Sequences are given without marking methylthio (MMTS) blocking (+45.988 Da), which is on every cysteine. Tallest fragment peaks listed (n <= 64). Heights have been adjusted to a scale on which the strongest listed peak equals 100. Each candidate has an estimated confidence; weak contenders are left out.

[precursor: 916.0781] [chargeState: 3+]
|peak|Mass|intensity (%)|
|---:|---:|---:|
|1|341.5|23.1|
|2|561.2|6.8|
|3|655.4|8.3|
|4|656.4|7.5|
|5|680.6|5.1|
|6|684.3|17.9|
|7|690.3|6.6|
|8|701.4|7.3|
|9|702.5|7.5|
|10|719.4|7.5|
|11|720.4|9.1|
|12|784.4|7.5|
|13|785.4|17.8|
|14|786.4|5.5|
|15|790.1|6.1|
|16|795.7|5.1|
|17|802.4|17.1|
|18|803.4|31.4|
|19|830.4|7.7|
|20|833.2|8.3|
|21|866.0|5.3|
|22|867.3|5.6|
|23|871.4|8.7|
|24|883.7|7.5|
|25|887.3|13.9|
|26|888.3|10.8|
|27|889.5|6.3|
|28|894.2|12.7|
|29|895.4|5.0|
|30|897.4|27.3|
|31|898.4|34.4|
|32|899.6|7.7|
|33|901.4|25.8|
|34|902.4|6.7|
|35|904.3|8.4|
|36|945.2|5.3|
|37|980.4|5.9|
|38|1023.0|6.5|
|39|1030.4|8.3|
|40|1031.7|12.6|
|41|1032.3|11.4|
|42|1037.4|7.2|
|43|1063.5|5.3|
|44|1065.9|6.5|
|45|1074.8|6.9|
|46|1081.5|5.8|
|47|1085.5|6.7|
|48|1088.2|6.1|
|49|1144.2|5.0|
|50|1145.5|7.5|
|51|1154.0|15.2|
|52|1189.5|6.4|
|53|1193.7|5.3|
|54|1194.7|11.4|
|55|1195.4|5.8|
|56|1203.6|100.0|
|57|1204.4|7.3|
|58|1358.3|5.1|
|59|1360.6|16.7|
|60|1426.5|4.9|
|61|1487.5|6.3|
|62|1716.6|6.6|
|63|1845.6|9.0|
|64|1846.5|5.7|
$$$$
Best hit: (pyro)-QFPTNLCFTNYETQEPSNYVPPK
Posterior probability: 99%
Elemental formula: C124H176N28O39S2
Calculated mass: 2745.2091 Da
Mass error: +1.2 ppm
Bond coverage: 10 of 22
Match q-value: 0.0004
From protein: PDZ and LIM domain protein Zasp (BEMITA_LOCUS6329, A0A9P0CF36)
Neutral mass: 2745.212 Da
Ion assignments: y8 = 901.4, y9 = 1030.4, y17^2 = 1031.7, b6 = 684.3, b7 = 833.2, b8 = 980.4, b9 = 1081.5, b11 = 1358.3, b12 = 1487.5, b14 = 1716.6, b15 = 1845.6, b19^2 = 1154.0, b20^2 = 1203.6, y17-18^2 = 1023.0, b20-18^2 = 1194.7, y8+i = 902.4, b15+i = 1846.5

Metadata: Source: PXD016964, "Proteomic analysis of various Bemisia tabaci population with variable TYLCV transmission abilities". The specimen is from Bemisia tabaci. Sample conditions: material: whole adult insects; medium: cotton seedlings. Protease: trypsin. Spectrometer: LTQ Orbitrap Velos. Low-resolution MS/MS; allow 0.5 m/z on fragment masses.